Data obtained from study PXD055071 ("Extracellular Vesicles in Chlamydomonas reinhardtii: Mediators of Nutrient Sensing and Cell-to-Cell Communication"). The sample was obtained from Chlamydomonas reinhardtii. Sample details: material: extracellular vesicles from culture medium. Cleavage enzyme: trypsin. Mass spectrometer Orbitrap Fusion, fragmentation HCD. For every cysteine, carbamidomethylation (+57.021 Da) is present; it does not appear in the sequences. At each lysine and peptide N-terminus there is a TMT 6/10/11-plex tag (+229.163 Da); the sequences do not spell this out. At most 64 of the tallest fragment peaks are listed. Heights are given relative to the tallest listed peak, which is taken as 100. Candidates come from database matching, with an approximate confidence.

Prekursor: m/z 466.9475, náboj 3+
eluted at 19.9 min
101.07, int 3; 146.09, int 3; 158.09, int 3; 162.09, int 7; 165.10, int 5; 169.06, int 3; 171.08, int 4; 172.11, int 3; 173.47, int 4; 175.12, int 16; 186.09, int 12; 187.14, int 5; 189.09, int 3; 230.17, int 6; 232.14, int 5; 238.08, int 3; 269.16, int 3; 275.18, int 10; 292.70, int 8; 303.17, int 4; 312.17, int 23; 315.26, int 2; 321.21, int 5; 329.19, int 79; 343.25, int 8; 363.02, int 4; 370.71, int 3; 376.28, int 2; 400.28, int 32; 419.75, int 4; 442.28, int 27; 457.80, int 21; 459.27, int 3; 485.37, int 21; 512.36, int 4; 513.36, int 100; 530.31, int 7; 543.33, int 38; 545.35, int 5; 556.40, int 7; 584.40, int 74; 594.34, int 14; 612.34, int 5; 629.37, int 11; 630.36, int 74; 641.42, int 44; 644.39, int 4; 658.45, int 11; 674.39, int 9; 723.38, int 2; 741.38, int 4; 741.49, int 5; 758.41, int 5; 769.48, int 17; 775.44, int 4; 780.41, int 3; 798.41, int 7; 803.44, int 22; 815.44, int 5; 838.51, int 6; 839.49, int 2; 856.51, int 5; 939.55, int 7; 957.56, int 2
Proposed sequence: LGLAGQSTLPGR
Confidence: confident, 99%
Elemental formula: C58[13C]4H108N17[15N]O18
Calculated mass: 1397.8194 Da
Precursor mass error: +0.9 ppm
Intensity explained: 77%
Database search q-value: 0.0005
Protein: AAA+ ATPase domain-containing protein (CHLRE_17g747247v5, A0A2K3CS49)
Organism: Chlamydomonas reinhardtii
Residues the ladder does not order: none
Peaks accounted for: 513.36 (b3), 329.19 (y3), 584.40 (b4), 630.36 (y6), 641.42 (b5), 543.33 (y5), 400.28 (b2), 442.28 (y4), 312.17 (y3-17), 485.37 (a3), 769.48 (b6), 175.12 (y1), 186.09 (internal GQ), 343.25 (b1), 556.40 (a4), 798.41 (y8-17), 939.55 (b8-18), 230.17 (tag ion), 838.51 (b7-18), 232.14 (y2), 165.10 (y3^2), 758.41 (y7), 815.44 (y8), 612.34 (y6-18), 856.51 (b7), 741.38 (y7-17), 171.08 (internal ST-18), 158.09 (y1-17), 370.71 (y7-18^2), 101.07 (immonium Q), 189.09 (internal ST), 315.26 (a1), 957.56 (b8)